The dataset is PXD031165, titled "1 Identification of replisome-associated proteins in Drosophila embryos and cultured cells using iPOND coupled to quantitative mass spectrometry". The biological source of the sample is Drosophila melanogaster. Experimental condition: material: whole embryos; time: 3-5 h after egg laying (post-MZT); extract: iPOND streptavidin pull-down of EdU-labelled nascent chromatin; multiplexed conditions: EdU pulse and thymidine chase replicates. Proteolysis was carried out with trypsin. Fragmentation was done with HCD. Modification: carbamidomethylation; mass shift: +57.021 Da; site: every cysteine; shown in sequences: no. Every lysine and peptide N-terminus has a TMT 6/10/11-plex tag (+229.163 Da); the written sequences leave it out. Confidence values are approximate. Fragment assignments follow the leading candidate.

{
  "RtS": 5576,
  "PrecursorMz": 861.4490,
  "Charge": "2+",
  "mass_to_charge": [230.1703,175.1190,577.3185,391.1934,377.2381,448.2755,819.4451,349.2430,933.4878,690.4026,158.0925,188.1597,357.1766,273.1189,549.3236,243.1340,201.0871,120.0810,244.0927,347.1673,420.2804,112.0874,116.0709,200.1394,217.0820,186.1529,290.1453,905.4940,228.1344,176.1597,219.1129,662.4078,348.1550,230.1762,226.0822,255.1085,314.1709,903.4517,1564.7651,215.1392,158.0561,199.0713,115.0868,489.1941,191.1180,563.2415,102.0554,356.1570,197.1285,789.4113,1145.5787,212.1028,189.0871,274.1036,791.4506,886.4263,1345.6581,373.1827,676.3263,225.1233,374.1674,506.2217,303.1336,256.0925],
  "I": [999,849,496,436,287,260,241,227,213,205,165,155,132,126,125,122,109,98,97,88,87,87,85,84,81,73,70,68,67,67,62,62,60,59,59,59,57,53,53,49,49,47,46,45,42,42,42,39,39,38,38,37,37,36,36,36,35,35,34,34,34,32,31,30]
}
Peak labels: 175.12 = y1 +R; 290.15 = y2 +D; 391.19 = y3 +T; 506.22 = y4 +D; 563.24 = y5 +G; 676.33 = y6 +L; 789.41 = y7 +L; 903.45 = y8 +N; 1145.58 = y10 +LE; 1345.66 = y12 +AE; 377.24 = b1 +F; 448.28 = b2 +A; 577.32 = b3 +E; 690.40 = b4 +L; 819.45 = b5 +E; 933.49 = b6 +N; 158.09 = y1-NH3; 273.12 = y2-NH3; 373.18 = y3-H2O; 374.17 = y3-NH3; 489.19 = y4-NH3; 886.43 = y8-NH3; 349.24 = a1; 420.28 = a2; 549.32 = a3; 662.41 = a4; 791.45 = a5; 905.49 = a6; 189.09 = int DT-CO; 199.07 = int DT-H2O; 200.14 = int NL-CO; 201.09 = int AE; 215.14 = int EL-CO; 217.08 = int DT; 225.12 = int EL-H2O; 226.08 = int EN-H2O; 228.13 = int NL; 243.13 = int EL; 244.09 = int EN; 256.09 = int GDT-H2O; 274.10 = int GDT; 314.17 = int AEL; 357.18 = int LEN; 102.06 = imm(E); 112.09 = imm(R-NH3); 120.08 = imm(F); 230.17 = cleaved tag
Candidate: FAELENLLGDTDR
ID confidence: 99%
Mods: only the fixed ones
Precursor error: -0.0 ppm
Bonds covered: 12 of 12
Organism: Drosophila melanogaster